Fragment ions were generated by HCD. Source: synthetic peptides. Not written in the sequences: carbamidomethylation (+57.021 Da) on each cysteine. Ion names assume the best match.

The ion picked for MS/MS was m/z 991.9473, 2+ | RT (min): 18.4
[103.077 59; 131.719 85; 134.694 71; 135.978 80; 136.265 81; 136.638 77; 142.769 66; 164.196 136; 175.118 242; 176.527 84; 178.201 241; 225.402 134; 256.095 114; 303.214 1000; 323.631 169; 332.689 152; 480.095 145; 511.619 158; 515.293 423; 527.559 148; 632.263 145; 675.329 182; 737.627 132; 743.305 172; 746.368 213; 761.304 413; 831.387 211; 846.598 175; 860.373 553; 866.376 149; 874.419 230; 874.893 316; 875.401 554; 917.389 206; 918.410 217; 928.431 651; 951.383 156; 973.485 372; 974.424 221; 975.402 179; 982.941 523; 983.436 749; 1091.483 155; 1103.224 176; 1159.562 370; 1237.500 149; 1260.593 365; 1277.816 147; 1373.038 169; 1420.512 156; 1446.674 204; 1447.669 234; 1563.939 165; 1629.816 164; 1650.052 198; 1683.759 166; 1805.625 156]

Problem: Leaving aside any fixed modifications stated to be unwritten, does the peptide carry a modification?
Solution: No reportable modification.

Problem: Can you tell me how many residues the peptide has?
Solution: 18 residues in total.

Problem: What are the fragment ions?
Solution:
175.118,y_1
303.214,y_2
515.293,y_4
675.329,y_5
746.368,y_6
874.419,y_7
973.485,y_8
1159.562,y_10
1260.593,y_11
1446.674,y_13
831.387,y_15 2+
874.893,y_16 2+
918.410,y_17 2+
866.376,y_16-NH3 2+
1091.483,b_11-H2O
982.941,precursor-H2O 2+
983.436,precursor-NH3 2+
875.401,y_16 2+ isotope
1447.669,y_13 isotope

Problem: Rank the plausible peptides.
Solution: FSSQSGETGEVQACPDKR (very high, 99%)

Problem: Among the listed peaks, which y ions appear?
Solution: y1, y2, y4, y5, y6, y7, y8, y10, y11, y13, y15, y16 and y17.